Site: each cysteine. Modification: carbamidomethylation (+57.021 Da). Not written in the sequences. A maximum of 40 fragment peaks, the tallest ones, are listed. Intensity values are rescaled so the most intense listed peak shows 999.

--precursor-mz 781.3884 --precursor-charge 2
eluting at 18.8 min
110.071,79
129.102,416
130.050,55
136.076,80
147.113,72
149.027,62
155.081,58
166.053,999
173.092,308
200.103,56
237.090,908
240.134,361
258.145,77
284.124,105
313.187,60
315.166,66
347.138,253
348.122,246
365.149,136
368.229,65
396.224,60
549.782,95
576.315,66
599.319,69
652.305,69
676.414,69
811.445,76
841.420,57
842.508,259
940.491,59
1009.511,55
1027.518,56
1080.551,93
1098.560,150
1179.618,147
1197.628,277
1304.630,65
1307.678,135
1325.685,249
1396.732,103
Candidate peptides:
  EKGVIFHTDAVQAM[Oxidation] [0.99]
Monoisotopic mass: 1560.7606 Da
Bond coverage: 8 of 13
Taxon: Thermoclostridium stercorarium
Observed mass: 1560.762 Da
Fragment annotation: immonium H (110.07), y(1) (166.05), y(2)-64 (173.09), internal-QA (200.10), y(2) (237.09), b(2)-18 (240.13), b(2) (258.15), b(3) (315.17), y(3)-18 (347.14), y(3)-17 (348.12), y(3) (365.15), b(4)-18 (396.22), b(10)(2+) (549.78), b(11)(2+) (599.32), b(7) (811.45), b(9)-18 (1009.51), b(9) (1027.52), b(10)-18 (1080.55), b(10) (1098.56), b(11)-18 (1179.62), b(11) (1197.63), y(12) (1304.63), b(12)-18 (1307.68), b(12) (1325.69), b(13) (1396.73)

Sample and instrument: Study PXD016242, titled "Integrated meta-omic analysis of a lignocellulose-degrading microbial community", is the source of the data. The sample: organism: SEM1b microbial consortium (Ruminiclostridium thermocellum, Coprothermobacter proteolyticus, Methanothermobacter thermautotrophicus and others); material: cells from culture; medium: spruce cellulose medium; time: 38 h. Peptides were generated by digestion with trypsin. Acquired on Q Exactive with HCD.